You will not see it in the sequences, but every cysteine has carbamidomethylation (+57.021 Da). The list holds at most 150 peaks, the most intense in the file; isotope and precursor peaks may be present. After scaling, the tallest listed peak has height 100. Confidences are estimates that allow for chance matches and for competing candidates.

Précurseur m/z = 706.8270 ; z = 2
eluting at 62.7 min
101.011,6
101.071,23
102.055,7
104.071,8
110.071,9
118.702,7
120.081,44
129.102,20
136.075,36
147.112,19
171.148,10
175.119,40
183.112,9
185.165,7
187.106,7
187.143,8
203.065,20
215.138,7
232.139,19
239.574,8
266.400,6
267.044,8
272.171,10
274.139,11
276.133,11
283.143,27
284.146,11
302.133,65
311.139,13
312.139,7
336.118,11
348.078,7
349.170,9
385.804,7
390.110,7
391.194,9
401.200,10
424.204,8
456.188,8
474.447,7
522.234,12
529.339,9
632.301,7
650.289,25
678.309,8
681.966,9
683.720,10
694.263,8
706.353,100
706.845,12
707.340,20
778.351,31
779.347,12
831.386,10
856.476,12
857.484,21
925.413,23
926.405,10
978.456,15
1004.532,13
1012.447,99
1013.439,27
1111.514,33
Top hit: SDVVSFQQMSER (99%)
PTMs: none
Theoretical neutral mass: 1411.6402 Da
Precursor error: -0.5 ppm
Bonds covered: 9 of 11
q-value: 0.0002
Protein: MACPF domain-containing protein (Mp_5g18270, A0AAF6BJP1)
Location: 93-104
Species: Marchantia polymorpha
Measured neutral mass: 1411.639 Da
Order not shown by the fragments: S1-D2, S10-E11
Identified fragments:
m/z 1012.447: y8
m/z 302.133: b3
m/z 120.081: immonium F
m/z 175.119: y1
m/z 1111.514: y9
m/z 778.351: y6
m/z 650.289: y5
m/z 101.071: immonium Q
m/z 925.413: y7
m/z 203.065: b2
m/z 522.234: y4
m/z 779.347: y6+i
m/z 276.133: int(FQ)
m/z 274.139: a3
m/z 401.200: b4
m/z 391.194: y3
m/z 187.106: int(VS)
m/z 102.055: immonium E

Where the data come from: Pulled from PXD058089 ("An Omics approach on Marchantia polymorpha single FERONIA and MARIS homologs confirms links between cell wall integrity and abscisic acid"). The sample was sourced from Marchantia polymorpha. Experimental condition: run type: fraction series; material: thallus with rhizoids; pooled conditions: Tak-1, Tak-2, Mpfer-1, Mpmri-1; extract: strong cation exchange fractionation; fraction: SCX fraction 6. Protein cleavage by trypsin. Setup: Q Exactive Plus, HCD.